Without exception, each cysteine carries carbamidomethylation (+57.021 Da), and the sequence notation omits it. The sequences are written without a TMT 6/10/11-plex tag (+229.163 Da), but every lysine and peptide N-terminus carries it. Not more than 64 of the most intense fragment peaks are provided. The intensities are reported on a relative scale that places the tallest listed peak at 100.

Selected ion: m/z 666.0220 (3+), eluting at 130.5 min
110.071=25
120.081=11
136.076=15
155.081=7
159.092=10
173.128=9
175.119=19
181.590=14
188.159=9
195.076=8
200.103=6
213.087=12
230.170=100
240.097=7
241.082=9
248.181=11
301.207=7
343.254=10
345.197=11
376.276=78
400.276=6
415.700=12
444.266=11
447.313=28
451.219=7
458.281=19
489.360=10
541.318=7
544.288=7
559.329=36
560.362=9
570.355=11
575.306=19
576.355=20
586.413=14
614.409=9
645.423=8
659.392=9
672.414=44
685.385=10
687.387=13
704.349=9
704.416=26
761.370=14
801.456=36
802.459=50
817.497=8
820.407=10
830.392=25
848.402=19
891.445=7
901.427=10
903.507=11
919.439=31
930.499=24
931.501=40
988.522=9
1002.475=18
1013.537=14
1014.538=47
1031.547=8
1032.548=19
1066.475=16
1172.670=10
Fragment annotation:
y1 +K 376.28
y2 +A 447.31
y3 +E 576.36
y4 +Q 704.42
y5 +I 817.50
b1 +D 345.20
b2 +V 444.27
b3 +M 575.31
b4 +E 704.35
b5 +G 761.37
b6 +S 848.40
b7 +A 919.44
b8 +M(+15.99) 1066.48
y3-NH3 559.33
y4-NH3 687.39
b6-H2O 830.39
b7-H2O 901.43
b8-CH4SO 1002.48
a6 820.41
a7 891.45
tag ion 230.17
Peptide: DVMEGSAM(+15.99)LIQEAK
Match confidence: 99%
Alternatives: none
Modifications: oxidation on M8
Elemental formula: C79[13C]8H148N18[15N]2O28S2
Calculated monoisotopic mass: 1995.0422 Da
Backbone bonds with an ion: 13 of 13
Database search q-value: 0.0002

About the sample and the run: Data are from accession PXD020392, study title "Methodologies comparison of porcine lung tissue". Species sampled: Sus scrofa domesticus. Experimental condition: material: lung tissue; tmt mix: control and hydrogen sulfide inhalation lung samples; fraction: fraction 4. Digestion enzyme: trypsin. Precursors were fragmented using HCD; instrument: Orbitrap Fusion Lumos.